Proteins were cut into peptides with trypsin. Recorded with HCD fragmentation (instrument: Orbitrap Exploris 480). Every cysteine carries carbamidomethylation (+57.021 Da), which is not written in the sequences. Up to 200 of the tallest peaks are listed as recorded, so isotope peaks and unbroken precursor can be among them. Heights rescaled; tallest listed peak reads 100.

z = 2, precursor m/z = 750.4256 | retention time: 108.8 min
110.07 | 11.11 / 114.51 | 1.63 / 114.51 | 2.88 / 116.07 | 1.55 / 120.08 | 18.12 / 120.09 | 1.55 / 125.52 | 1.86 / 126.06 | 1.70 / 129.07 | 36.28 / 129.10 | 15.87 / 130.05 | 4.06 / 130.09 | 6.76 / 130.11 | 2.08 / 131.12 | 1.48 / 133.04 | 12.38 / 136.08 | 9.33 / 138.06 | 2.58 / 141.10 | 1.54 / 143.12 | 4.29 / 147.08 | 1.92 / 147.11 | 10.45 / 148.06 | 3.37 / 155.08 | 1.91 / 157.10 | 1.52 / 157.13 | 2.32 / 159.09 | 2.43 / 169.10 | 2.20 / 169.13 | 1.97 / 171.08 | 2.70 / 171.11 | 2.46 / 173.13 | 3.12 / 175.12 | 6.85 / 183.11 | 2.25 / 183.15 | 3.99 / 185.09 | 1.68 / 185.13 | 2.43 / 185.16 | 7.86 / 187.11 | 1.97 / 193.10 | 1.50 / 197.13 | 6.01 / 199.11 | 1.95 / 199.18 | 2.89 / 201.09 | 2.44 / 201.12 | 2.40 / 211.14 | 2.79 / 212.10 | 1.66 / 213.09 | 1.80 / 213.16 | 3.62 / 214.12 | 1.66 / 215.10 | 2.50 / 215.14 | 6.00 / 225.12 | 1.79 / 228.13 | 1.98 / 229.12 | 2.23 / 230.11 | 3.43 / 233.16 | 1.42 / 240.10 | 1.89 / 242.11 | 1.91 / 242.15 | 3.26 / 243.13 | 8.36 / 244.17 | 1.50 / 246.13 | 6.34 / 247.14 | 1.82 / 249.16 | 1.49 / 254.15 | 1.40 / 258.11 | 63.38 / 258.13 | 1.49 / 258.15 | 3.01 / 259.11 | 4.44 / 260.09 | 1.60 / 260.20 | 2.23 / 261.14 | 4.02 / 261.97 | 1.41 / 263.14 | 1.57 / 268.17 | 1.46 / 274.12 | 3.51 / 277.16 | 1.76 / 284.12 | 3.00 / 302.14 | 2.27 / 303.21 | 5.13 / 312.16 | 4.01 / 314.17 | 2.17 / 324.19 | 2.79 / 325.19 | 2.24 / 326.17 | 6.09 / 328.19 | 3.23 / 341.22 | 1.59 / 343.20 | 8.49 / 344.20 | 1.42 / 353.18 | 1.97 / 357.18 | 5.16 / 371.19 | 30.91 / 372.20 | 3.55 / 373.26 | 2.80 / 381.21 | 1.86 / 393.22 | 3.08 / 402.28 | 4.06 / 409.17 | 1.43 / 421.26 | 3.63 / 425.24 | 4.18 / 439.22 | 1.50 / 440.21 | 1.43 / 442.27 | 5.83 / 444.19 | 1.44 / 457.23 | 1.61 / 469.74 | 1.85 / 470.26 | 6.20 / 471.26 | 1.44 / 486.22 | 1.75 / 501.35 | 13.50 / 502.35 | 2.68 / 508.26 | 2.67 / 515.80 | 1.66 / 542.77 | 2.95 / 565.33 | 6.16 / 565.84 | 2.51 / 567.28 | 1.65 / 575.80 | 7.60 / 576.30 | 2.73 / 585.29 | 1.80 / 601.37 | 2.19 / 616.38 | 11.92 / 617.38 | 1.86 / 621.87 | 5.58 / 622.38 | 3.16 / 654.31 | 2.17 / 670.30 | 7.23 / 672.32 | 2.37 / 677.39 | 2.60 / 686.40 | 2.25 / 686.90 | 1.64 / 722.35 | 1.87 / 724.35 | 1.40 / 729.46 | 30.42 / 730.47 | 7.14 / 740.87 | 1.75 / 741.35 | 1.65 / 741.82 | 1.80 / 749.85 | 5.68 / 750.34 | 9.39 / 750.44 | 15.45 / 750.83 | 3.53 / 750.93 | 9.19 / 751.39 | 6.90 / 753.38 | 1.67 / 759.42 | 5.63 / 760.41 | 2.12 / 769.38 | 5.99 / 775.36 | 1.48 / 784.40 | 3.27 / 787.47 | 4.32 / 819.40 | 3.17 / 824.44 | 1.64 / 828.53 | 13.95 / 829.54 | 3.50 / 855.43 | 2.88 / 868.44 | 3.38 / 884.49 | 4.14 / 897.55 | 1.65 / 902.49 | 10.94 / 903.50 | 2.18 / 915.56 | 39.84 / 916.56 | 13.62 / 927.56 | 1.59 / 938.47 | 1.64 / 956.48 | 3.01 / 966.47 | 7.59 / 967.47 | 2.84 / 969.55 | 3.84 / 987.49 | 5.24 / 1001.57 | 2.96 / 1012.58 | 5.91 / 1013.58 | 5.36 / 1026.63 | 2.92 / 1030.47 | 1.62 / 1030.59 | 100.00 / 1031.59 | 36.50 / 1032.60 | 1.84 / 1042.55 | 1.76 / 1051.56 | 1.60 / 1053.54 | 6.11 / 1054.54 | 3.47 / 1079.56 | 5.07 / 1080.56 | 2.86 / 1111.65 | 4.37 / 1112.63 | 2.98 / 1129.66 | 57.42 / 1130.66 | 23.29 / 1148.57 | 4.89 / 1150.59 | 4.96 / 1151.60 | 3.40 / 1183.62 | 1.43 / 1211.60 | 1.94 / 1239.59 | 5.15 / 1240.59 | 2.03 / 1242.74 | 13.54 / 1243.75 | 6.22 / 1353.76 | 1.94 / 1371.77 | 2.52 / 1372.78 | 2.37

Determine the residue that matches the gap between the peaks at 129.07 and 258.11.
Observed difference: 129.04. Matching residue: glutamate (E). Residue mass: 129.04.

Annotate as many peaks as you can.
147.11	y1
303.21	y2
402.28	y3
501.35	y4
616.38	y5
729.46	y6
828.53	y7
915.56	y8
1030.59	y9
515.80	y9²⁺
1129.66	y10
565.33	y10²⁺
1242.74	y11
621.87	y11²⁺
686.40	y12²⁺
129.07	b2
258.11	b3
371.19	b4
470.26	b5
585.29	b6
672.32	b7
129.10	y1-H2O
130.09	y1-NH3
897.55	y8-H2O
1012.58	y9-H2O
1111.65	y10-H2O
1112.63	y10-NH3
677.39	y12-H2O²⁺
240.10	b3-H2O
353.18	b4-H2O
567.28	b6-H2O
654.31	b7-H2O
753.38	b8-H2O
230.11	a3
343.20	a4
442.27	a5
169.10	internal-SV-H2O
185.16	internal-LV-CO
187.11	internal-SV
201.09	internal-AE
201.12	internal-LD-CO
213.16	internal-LV
215.10	internal-VD
215.14	internal-EL-CO
225.12	internal-EL-H2O
229.12	internal-LD
243.13	internal-EL
284.12	internal-VDS-H2O
302.14	internal-VDS
314.17	internal-AEL
328.19	internal-LVD
457.23	internal-ELVD
130.11	y1-H2O isotope
259.11	b3 isotope
344.20	a4 isotope
372.20	b4 isotope
471.26	b5 isotope
502.35	y4 isotope
565.84	y10²⁺ isotope
617.38	y5 isotope
622.38	y11²⁺ isotope
686.90	y12²⁺ isotope
730.47	y6 isotope
829.54	y7 isotope
916.56	y8 isotope
1013.58	y9-H2O isotope
1031.59	y9 isotope
1032.60	y9 2nd isotope
1130.66	y10 isotope
1243.75	y11 isotope

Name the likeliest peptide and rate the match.
1) GAELVDSVLDVVRK 99%